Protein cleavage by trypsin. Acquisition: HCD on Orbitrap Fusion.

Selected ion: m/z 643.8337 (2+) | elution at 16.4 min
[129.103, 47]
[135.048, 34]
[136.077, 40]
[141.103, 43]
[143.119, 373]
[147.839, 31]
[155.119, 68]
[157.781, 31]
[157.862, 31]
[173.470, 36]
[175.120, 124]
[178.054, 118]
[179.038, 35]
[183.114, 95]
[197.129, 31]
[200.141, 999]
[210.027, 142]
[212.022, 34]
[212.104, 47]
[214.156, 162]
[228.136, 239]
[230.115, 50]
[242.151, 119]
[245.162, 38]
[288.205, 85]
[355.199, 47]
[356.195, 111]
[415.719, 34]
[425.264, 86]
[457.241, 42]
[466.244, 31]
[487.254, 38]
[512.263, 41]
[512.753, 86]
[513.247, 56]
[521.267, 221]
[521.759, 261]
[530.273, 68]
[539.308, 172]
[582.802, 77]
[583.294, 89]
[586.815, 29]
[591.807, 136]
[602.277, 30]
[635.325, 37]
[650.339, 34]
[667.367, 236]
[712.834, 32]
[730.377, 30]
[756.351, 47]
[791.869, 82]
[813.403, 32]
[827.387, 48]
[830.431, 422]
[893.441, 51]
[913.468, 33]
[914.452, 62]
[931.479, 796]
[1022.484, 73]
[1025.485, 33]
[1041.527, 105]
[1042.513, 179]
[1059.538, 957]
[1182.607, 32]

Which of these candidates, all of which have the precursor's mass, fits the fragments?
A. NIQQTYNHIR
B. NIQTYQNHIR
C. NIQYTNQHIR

The answer is NIQTYQNHIR, option B.

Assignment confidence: firm
Labelled peaks:
  136.077 immonium Y
  175.120 y1
  200.141 a2
  212.104 int. QT-H2O
  214.156 int. IQ-CO
  228.136 b2
  230.115 int. QT
  242.151 int. IQ
  288.205 y2
  356.195 b3
  415.719 y6^2
  425.264 y3
  457.241 b4
  466.244 y7^2
  521.267 y8-H2O^2
  521.759 y8-NH3^2
  530.273 y8^2
  539.308 y4
  586.815 y9^2
  635.325 p-NH3^2
  650.339 y5-NH3
  667.367 y5
  813.403 y6-NH3
  830.431 y6
  913.468 y7-H2O
  914.452 y7-NH3
  931.479 y7
  1041.527 y8-H2O
  1042.513 y8-NH3
  1059.538 y8